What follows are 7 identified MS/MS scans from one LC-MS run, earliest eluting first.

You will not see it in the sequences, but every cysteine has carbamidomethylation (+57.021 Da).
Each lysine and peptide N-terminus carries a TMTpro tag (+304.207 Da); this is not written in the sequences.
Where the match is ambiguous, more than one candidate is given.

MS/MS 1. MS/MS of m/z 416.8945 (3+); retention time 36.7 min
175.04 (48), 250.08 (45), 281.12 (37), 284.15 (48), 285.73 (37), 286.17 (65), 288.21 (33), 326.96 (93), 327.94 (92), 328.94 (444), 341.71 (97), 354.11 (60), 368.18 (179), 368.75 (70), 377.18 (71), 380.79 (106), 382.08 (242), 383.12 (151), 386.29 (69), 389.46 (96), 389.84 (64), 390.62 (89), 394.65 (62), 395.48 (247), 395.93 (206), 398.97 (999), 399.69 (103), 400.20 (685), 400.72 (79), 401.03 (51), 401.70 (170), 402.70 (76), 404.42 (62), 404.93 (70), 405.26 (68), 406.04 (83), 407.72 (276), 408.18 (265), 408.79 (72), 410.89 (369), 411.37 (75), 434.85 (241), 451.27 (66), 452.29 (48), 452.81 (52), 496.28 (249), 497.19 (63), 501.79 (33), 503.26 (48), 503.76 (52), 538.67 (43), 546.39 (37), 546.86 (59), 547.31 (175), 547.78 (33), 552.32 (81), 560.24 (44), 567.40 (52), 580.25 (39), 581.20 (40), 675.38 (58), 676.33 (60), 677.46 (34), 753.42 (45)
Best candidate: EM[Oxidation]TALAHR
P(correct): 99%
Could also be: -
Annotation:
175.04 48 y1
250.08 45 unassigned
281.12 37 unassigned
284.15 48 unassigned
285.73 37 unassigned
286.17 65 unassigned
288.21 33 unassigned
326.96 93 unassigned
327.94 92 unassigned
328.94 444 unassigned
341.71 97 unassigned
354.11 60 unassigned
368.18 179 b4-H2O²⁺
368.75 70 unassigned
377.18 71 unassigned
380.79 106 unassigned
382.08 242 unassigned
383.12 151 unassigned
386.29 69 unassigned
389.46 96 unassigned
389.84 64 unassigned
390.62 89 unassigned
394.65 62 unassigned
395.48 247 unassigned
395.93 206 unassigned
398.97 999 unassigned
399.69 103 unassigned
400.20 685 unassigned
400.72 79 unassigned
401.03 51 unassigned
401.70 170 unassigned
402.70 76 unassigned
404.42 62 unassigned
404.93 70 unassigned
405.26 68 unassigned
406.04 83 unassigned
407.72 276 unassigned
408.18 265 y7²⁺
408.79 72 unassigned
410.89 369 parent-H2O³⁺
411.37 75 unassigned
434.85 241 unassigned
451.27 66 unassigned
452.29 48 unassigned
452.81 52 unassigned
496.28 249 y4
497.19 63 y4 isotope
501.79 33 unassigned
503.26 48 unassigned
503.76 52 unassigned
538.67 43 unassigned
546.39 37 unassigned
546.86 59 unassigned
547.31 175 unassigned
547.78 33 unassigned
552.32 81 unassigned
560.24 44 unassigned
567.40 52 y5
580.25 39 unassigned
581.20 40 b2
675.38 58 unassigned
676.33 60 unassigned
677.46 34 unassigned
753.42 45 b4

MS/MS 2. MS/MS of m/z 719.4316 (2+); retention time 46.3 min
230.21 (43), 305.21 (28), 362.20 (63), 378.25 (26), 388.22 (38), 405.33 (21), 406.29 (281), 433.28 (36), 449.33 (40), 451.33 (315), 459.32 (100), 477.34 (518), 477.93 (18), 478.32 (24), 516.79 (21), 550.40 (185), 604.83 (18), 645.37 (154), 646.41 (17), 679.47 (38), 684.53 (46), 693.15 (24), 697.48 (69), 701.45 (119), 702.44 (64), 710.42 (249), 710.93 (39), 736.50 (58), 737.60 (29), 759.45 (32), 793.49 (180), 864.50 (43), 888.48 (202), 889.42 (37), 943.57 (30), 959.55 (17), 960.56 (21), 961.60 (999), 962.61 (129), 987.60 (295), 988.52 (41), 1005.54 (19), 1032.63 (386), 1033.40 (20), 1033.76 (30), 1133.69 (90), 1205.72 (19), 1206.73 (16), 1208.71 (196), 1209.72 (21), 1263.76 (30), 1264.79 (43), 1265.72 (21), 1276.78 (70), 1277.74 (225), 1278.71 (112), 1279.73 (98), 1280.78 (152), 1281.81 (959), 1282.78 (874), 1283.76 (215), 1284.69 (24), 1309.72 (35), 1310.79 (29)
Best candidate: TAPAGGEVK
P(correct): 99%
Could also be: -
Annotation:
230.21 43 unassigned
305.21 28 unassigned
362.20 63 unassigned
378.25 26 a1
388.22 38 unassigned
405.33 21 unassigned
406.29 281 b1
433.28 36 unassigned
449.33 40 a2
451.33 315 y1
459.32 100 b2-H2O
477.34 518 b2
477.93 18 unassigned
478.32 24 unassigned
516.79 21 y8²⁺
550.40 185 y2
604.83 18 unassigned
645.37 154 b4
646.41 17 b4 isotope
679.47 38 y3
684.53 46 b5-H2O
693.15 24 unassigned
697.48 69 unassigned
701.45 119 unassigned
702.44 64 b5
710.42 249 parent-H2O²⁺
710.93 39 unassigned
736.50 58 y4
737.60 29 y4 isotope
759.45 32 b6
793.49 180 y5
864.50 43 y6
888.48 202 b7
889.42 37 b7 isotope
943.57 30 y7-H2O
959.55 17 unassigned
960.56 21 unassigned
961.60 999 y7
962.61 129 y7 isotope
987.60 295 b8
988.52 41 b8 isotope
1005.54 19 unassigned
1032.63 386 y8
1033.40 20 unassigned
1033.76 30 unassigned
1133.69 90 unassigned
1205.72 19 unassigned
1206.73 16 unassigned
1208.71 196 unassigned
1209.72 21 unassigned
1263.76 30 unassigned
1264.79 43 unassigned
1265.72 21 unassigned
1276.78 70 unassigned
1277.74 225 unassigned
1278.71 112 unassigned
1279.73 98 unassigned
1280.78 152 unassigned
1281.81 959 unassigned
1282.78 874 unassigned
1283.76 215 unassigned
1284.69 24 unassigned
1309.72 35 unassigned
1310.79 29 unassigned

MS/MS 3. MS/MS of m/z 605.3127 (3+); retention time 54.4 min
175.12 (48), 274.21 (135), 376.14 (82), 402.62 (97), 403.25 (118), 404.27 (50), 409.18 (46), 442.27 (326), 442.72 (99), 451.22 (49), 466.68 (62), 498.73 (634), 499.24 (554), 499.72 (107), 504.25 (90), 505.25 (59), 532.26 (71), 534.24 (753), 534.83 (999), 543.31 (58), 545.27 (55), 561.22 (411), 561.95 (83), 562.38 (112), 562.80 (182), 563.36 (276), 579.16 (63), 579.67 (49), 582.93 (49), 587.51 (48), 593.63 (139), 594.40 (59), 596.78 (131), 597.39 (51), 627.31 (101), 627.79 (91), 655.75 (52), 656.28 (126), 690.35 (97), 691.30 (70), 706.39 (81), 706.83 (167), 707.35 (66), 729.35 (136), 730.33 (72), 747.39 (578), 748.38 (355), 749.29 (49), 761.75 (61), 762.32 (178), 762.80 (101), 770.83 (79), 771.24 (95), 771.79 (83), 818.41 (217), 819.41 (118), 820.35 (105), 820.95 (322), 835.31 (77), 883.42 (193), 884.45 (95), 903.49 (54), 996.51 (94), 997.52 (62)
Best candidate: ADGTYAIAGEGTEVR
P(correct): 99%
Could also be: -
Annotation:
175.12 48 y1
274.21 135 y2
376.14 82 b1
402.62 97 unassigned
403.25 118 y3
404.27 50 unassigned
409.18 46 unassigned
442.27 326 b6²⁺
442.72 99 unassigned
451.22 49 unassigned
466.68 62 unassigned
498.73 634 b7²⁺
499.24 554 unassigned
499.72 107 unassigned
504.25 90 y4
505.25 59 unassigned
532.26 71 unassigned
534.24 753 b8²⁺
534.83 999 unassigned
543.31 58 y5-H2O
545.27 55 unassigned
561.22 411 y5
561.95 83 unassigned
562.38 112 unassigned
562.80 182 b9²⁺
563.36 276 unassigned
579.16 63 unassigned
579.67 49 unassigned
582.93 49 unassigned
587.51 48 unassigned
593.63 139 unassigned
594.40 59 unassigned
596.78 131 unassigned
597.39 51 unassigned
627.31 101 b10²⁺
627.79 91 unassigned
655.75 52 unassigned
656.28 126 b11²⁺
690.35 97 y6
691.30 70 unassigned
706.39 81 unassigned
706.83 167 b12²⁺
707.35 66 unassigned
729.35 136 y7-H2O
730.33 72 unassigned
747.39 578 y7
748.38 355 y7 isotope
749.29 49 unassigned
761.75 61 unassigned
762.32 178 unassigned
762.80 101 unassigned
770.83 79 unassigned
771.24 95 b13²⁺
771.79 83 unassigned
818.41 217 y8
819.41 118 y8 isotope
820.35 105 unassigned
820.95 322 unassigned
835.31 77 unassigned
883.42 193 b6
884.45 95 b6 isotope
903.49 54 unassigned
996.51 94 b7
997.52 62 b7 isotope

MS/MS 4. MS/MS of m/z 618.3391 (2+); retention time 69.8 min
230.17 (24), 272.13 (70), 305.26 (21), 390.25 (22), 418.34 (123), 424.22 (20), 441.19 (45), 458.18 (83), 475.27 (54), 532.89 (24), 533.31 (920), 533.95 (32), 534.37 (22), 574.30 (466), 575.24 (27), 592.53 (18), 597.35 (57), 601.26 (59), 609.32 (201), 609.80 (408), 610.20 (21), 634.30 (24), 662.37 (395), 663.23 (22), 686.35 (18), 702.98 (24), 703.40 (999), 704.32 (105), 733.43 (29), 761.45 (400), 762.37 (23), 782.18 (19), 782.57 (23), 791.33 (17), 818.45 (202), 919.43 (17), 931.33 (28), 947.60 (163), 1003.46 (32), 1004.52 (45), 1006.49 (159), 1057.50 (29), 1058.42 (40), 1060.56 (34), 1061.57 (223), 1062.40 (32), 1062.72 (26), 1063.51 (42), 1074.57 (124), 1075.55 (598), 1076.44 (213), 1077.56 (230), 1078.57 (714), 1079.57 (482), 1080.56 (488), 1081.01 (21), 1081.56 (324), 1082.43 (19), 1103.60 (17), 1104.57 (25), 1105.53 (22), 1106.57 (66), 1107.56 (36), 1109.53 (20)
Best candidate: LDEVWNR
P(correct): 99%
Could also be: -
Annotation:
230.17 24 unassigned
272.13 70 y2-NH3
305.26 21 unassigned
390.25 22 a1
418.34 123 b1
424.22 20 unassigned
441.19 45 unassigned
458.18 83 y3-NH3
475.27 54 y3
532.89 24 unassigned
533.31 920 b2
533.95 32 unassigned
534.37 22 unassigned
574.30 466 y4
575.24 27 y4 isotope
592.53 18 unassigned
597.35 57 unassigned
601.26 59 unassigned
609.32 201 unassigned
609.80 408 parent-H2O²⁺
610.20 21 unassigned
634.30 24 a3
662.37 395 b3
663.23 22 b3 isotope
686.35 18 y5-NH3
702.98 24 unassigned
703.40 999 y5
704.32 105 y5 isotope
733.43 29 a4
761.45 400 b4
762.37 23 b4 isotope
782.18 19 unassigned
782.57 23 unassigned
791.33 17 unassigned
818.45 202 y6
919.43 17 unassigned
931.33 28 unassigned
947.60 163 b5
1003.46 32 unassigned
1004.52 45 unassigned
1006.49 159 unassigned
1057.50 29 unassigned
1058.42 40 unassigned
1060.56 34 unassigned
1061.57 223 b6
1062.40 32 b6 isotope
1062.72 26 unassigned
1063.51 42 unassigned
1074.57 124 unassigned
1075.55 598 unassigned
1076.44 213 unassigned
1077.56 230 unassigned
1078.57 714 unassigned
1079.57 482 unassigned
1080.56 488 unassigned
1081.01 21 unassigned
1081.56 324 unassigned
1082.43 19 unassigned
1103.60 17 unassigned
1104.57 25 unassigned
1105.53 22 unassigned
1106.57 66 unassigned
1107.56 36 unassigned
1109.53 20 unassigned

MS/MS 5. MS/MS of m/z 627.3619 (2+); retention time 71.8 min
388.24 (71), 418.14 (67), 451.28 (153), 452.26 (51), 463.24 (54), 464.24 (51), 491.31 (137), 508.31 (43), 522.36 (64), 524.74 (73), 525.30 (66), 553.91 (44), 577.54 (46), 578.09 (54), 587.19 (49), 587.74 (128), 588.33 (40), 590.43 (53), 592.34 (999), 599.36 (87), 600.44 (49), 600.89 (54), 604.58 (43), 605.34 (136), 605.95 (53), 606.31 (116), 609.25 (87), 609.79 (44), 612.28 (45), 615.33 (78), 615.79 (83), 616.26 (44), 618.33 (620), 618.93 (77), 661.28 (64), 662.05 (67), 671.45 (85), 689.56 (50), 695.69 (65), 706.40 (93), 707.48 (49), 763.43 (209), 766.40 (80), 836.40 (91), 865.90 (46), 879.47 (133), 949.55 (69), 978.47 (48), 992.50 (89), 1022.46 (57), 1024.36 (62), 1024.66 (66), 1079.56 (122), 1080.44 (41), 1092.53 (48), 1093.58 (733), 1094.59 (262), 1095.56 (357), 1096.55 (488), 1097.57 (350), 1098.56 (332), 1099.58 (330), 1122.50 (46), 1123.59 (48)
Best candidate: WTSSILSR
P(correct): 99%
Could also be: -
Annotation:
388.24 71 unassigned
418.14 67 unassigned
451.28 153 unassigned
452.26 51 unassigned
463.24 54 a1
464.24 51 unassigned
491.31 137 b1
508.31 43 unassigned
522.36 64 unassigned
524.74 73 unassigned
525.30 66 unassigned
553.91 44 unassigned
577.54 46 unassigned
578.09 54 unassigned
587.19 49 unassigned
587.74 128 unassigned
588.33 40 unassigned
590.43 53 unassigned
592.34 999 b2
599.36 87 unassigned
600.44 49 unassigned
600.89 54 unassigned
604.58 43 unassigned
605.34 136 unassigned
605.95 53 unassigned
606.31 116 unassigned
609.25 87 unassigned
609.79 44 unassigned
612.28 45 unassigned
615.33 78 unassigned
615.79 83 unassigned
616.26 44 unassigned
618.33 620 parent-H2O²⁺
618.93 77 unassigned
661.28 64 b3-H2O
662.05 67 unassigned
671.45 85 unassigned
689.56 50 unassigned
695.69 65 unassigned
706.40 93 unassigned
707.48 49 unassigned
763.43 209 y7
766.40 80 b4
836.40 91 unassigned
865.90 46 unassigned
879.47 133 b5
949.55 69 unassigned
978.47 48 unassigned
992.50 89 b6
1022.46 57 unassigned
1024.36 62 unassigned
1024.66 66 unassigned
1079.56 122 b7
1080.44 41 b7 isotope
1092.53 48 unassigned
1093.58 733 unassigned
1094.59 262 unassigned
1095.56 357 unassigned
1096.55 488 unassigned
1097.57 350 unassigned
1098.56 332 unassigned
1099.58 330 unassigned
1122.50 46 unassigned
1123.59 48 unassigned

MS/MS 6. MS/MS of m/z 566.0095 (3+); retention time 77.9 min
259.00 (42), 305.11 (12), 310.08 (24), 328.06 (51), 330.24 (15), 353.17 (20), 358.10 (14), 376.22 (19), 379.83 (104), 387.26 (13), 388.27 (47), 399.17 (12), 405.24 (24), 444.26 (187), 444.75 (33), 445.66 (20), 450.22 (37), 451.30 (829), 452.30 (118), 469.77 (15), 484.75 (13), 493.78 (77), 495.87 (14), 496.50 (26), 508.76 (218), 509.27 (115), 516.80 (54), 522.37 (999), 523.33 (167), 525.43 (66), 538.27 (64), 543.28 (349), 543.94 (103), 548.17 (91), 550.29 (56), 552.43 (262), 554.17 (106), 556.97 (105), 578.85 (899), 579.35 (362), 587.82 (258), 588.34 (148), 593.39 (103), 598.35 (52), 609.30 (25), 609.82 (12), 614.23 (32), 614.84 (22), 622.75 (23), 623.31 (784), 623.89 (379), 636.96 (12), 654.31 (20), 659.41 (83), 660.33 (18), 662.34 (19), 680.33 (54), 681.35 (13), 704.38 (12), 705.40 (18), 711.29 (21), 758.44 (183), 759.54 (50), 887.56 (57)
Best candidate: VLAAVEESAAK
P(correct): 99%
Could also be: -
Annotation:
259.00 42 unassigned
305.11 12 unassigned
310.08 24 unassigned
328.06 51 unassigned
330.24 15 unassigned
353.17 20 unassigned
358.10 14 unassigned
376.22 19 unassigned
379.83 104 b5²⁺
387.26 13 unassigned
388.27 47 unassigned
399.17 12 unassigned
405.24 24 y5²⁺
444.26 187 b6²⁺
444.75 33 unassigned
445.66 20 unassigned
450.22 37 unassigned
451.30 829 y1
452.30 118 y1 isotope
469.77 15 unassigned
484.75 13 unassigned
493.78 77 unassigned
495.87 14 unassigned
496.50 26 unassigned
508.76 218 b7²⁺
509.27 115 unassigned
516.80 54 unassigned
522.37 999 y2
523.33 167 y2 isotope
525.43 66 unassigned
538.27 64 unassigned
543.28 349 b8-H2O²⁺
543.94 103 unassigned
548.17 91 unassigned
550.29 56 unassigned
552.43 262 b8²⁺
554.17 106 unassigned
556.97 105 unassigned
578.85 899 b9-H2O²⁺
579.35 362 unassigned
587.82 258 b9²⁺
588.34 148 b3
593.39 103 y3
598.35 52 unassigned
609.30 25 unassigned
609.82 12 unassigned
614.23 32 unassigned
614.84 22 unassigned
622.75 23 unassigned
623.31 784 b10²⁺
623.89 379 unassigned
636.96 12 unassigned
654.31 20 unassigned
659.41 83 b4
660.33 18 b4 isotope
662.34 19 unassigned
680.33 54 y4
681.35 13 y4 isotope
704.38 12 unassigned
705.40 18 unassigned
711.29 21 unassigned
758.44 183 b5
759.54 50 b5 isotope
887.56 57 b6

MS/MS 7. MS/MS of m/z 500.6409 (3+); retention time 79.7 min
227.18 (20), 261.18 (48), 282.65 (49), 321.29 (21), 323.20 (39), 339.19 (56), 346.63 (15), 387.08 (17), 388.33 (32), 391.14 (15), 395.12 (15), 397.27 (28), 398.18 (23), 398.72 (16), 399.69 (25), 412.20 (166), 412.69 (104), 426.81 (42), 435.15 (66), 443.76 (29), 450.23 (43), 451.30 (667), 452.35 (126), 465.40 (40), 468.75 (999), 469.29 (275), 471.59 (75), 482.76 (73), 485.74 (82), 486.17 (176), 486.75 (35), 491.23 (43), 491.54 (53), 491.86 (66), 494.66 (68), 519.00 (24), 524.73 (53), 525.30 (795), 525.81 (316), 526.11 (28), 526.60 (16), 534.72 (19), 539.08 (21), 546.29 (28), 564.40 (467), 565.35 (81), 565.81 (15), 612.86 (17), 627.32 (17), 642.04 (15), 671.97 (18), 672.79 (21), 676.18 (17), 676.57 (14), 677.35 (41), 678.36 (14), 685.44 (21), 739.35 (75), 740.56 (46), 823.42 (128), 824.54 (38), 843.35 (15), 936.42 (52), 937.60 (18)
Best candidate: AGADGFLLK
P(correct): 99%
Could also be: -
Annotation:
227.18 20 unassigned
261.18 48 unassigned
282.65 49 unassigned
321.29 21 unassigned
323.20 39 unassigned
339.19 56 unassigned
346.63 15 unassigned
387.08 17 unassigned
388.33 32 unassigned
391.14 15 unassigned
395.12 15 unassigned
397.27 28 unassigned
398.18 23 unassigned
398.72 16 unassigned
399.69 25 unassigned
412.20 166 b6²⁺
412.69 104 unassigned
426.81 42 unassigned
435.15 66 unassigned
443.76 29 unassigned
450.23 43 unassigned
451.30 667 y1
452.35 126 y1 isotope
465.40 40 unassigned
468.75 999 b7²⁺
469.29 275 unassigned
471.59 75 unassigned
482.76 73 unassigned
485.74 82 unassigned
486.17 176 b3-H2O
486.75 35 unassigned
491.23 43 unassigned
491.54 53 unassigned
491.86 66 unassigned
494.66 68 unassigned
519.00 24 unassigned
524.73 53 unassigned
525.30 795 b8²⁺
525.81 316 unassigned
526.11 28 unassigned
526.60 16 unassigned
534.72 19 unassigned
539.08 21 unassigned
546.29 28 unassigned
564.40 467 y2
565.35 81 y2 isotope
565.81 15 unassigned
612.86 17 unassigned
627.32 17 unassigned
642.04 15 unassigned
671.97 18 unassigned
672.79 21 unassigned
676.18 17 unassigned
676.57 14 unassigned
677.35 41 y3
678.36 14 y3 isotope
685.44 21 unassigned
739.35 75 unassigned
740.56 46 unassigned
823.42 128 b6
824.54 38 unassigned
843.35 15 unassigned
936.42 52 b7
937.60 18 b7 isotope

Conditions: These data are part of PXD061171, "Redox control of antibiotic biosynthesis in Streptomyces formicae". Species of origin: Streptomyces formicae. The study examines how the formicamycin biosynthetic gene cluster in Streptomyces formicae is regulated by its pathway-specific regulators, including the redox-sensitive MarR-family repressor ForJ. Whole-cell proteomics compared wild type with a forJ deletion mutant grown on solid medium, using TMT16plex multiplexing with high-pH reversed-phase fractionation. The sample: material: whole-cell biomass; medium: SFM agar; time: 5 days growth. For digestion, trypsin was used. Acquired on Orbitrap Eclipse with CID. Fragment tolerance: 0.5 m/z.